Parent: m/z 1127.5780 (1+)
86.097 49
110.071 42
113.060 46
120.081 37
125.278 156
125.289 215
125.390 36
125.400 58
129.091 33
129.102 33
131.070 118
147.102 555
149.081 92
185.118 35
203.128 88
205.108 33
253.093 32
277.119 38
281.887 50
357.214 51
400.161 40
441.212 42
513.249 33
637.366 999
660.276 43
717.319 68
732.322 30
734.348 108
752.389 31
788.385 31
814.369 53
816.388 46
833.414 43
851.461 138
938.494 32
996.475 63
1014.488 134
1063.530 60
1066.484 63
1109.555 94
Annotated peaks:
- y5, 637.366
- y6 +D, 752.389
- y7 +V, 851.461
- b2 +FE, 277.119
- b6, 734.348
- b7 +V, 833.414
- b8 +Y, 996.475
- b6-NH3, 717.319
- b7-NH3, 816.388
- p-H2O, 1109.555
- immonium L/I, 86.097
- immonium F, 120.081
Proposed peptides:
#1 FEVDSRVYL (99%)
Mods: none
Monoisotopic mass: 1126.5659 Da
Precursor mass error: +4.3 ppm
Share of listed intensity explained: 43%
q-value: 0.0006
Protein: DNA-directed RNA polymerases I, II, and III subunit RPABC3 (POLR2H, P52434)
Position in protein: 135-143
Protein's organism: Homo sapiens
Observed mass: 1126.571 Da
Order not shown by the fragments: F1-E2, S5-R6

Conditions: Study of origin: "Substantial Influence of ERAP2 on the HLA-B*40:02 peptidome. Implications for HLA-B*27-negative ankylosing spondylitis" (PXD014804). The specimen is from Homo sapiens. The sample: strain: HMy2.C1R transfected with HLA-B*40:02; material: B lymphoblastoid cells; extract: HLA class I-bound peptides (W6/32 immunoaffinity, acid elution). The samples were not digested with a protease. Instrument and fragmentation method: Q Exactive, HCD.